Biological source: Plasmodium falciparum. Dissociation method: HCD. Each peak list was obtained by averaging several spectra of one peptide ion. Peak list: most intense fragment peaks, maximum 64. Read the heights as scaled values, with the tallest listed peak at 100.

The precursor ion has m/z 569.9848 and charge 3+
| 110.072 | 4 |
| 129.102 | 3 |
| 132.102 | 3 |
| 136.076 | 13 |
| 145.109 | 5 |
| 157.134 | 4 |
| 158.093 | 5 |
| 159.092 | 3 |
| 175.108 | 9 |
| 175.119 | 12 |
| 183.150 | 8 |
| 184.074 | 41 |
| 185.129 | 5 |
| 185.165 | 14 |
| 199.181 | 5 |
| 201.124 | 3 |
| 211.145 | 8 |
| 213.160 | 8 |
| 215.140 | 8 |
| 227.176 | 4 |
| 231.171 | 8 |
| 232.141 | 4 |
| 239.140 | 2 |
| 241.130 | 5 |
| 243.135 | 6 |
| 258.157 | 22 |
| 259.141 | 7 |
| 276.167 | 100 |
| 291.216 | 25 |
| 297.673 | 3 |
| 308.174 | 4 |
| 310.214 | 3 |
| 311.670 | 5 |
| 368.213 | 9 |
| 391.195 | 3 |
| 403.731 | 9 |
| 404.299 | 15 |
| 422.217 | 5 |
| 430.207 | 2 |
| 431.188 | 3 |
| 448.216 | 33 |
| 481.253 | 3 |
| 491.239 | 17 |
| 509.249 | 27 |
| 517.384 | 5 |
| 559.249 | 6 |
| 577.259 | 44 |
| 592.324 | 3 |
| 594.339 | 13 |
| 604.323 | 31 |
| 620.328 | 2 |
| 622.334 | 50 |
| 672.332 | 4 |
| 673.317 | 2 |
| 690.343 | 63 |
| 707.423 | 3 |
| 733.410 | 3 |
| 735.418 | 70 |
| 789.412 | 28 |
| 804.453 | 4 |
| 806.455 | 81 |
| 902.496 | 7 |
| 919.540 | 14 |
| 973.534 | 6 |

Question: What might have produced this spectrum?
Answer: (itraq4)-YNSLLALVLEGDTR (high)

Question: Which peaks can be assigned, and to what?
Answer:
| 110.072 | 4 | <?>
| 129.102 | 3 | <?>
| 132.102 | 3 | <?>
| 136.076 | 13 | <immonium Y>
| 145.109 | 5 | <tag ion>
| 157.134 | 4 | <LA-CO internal>
| 158.093 | 5 | <y1-NH3>
| 159.092 | 3 | <?>
| 175.108 | 9 | <?>
| 175.119 | 12 | <y1>
| 183.150 | 8 | <?>
| 184.074 | 41 | <?>
| 185.129 | 5 | <LA internal>
| 185.165 | 14 | <LV-CO internal>
| 199.181 | 5 | <LL-CO internal>
| 201.124 | 3 | <SL internal>
| 211.145 | 8 | <?>
| 213.160 | 8 | <LV internal>
| 215.140 | 8 | <LE-CO internal>
| 227.176 | 4 | <LL internal>
| 231.171 | 8 | <?>
| 232.141 | 4 | <?>
| 239.140 | 2 | <?>
| 241.130 | 5 | <?>
| 243.135 | 6 | <LE internal>
| 258.157 | 22 | <y2-H2O>
| 259.141 | 7 | <y2-NH3>
| 276.167 | 100 | <y2>
| 291.216 | 25 | <?>
| 297.673 | 3 | <?>
| 308.174 | 4 | <b1>
| 310.214 | 3 | <?>
| 311.670 | 5 | <?>
| 368.213 | 9 | <?>
| 391.195 | 3 | <y3>
| 403.731 | 9 | <?>
| 404.299 | 15 | <?>
| 422.217 | 5 | <b2>
| 430.207 | 2 | <y4-H2O>
| 431.188 | 3 | <y4-NH3>
| 448.216 | 33 | <y4>
| 481.253 | 3 | <a3>
| 491.239 | 17 | <b3-H2O>
| 509.249 | 27 | <b3>
| 517.384 | 5 | <?>
| 559.249 | 6 | <y5-H2O>
| 577.259 | 44 | <y5>
| 592.324 | 3 | <?>
| 594.339 | 13 | <a4>
| 604.323 | 31 | <b4-H2O>
| 620.328 | 2 | <?>
| 622.334 | 50 | <b4>
| 672.332 | 4 | <y6-H2O>
| 673.317 | 2 | <y6-NH3>
| 690.343 | 63 | <y6>
| 707.423 | 3 | <a5>
| 733.410 | 3 | <?>
| 735.418 | 70 | <b5>
| 789.412 | 28 | <y7>
| 804.453 | 4 | <?>
| 806.455 | 81 | <b6>
| 902.496 | 7 | <y8>
| 919.540 | 14 | <b7>
| 973.534 | 6 | <y9>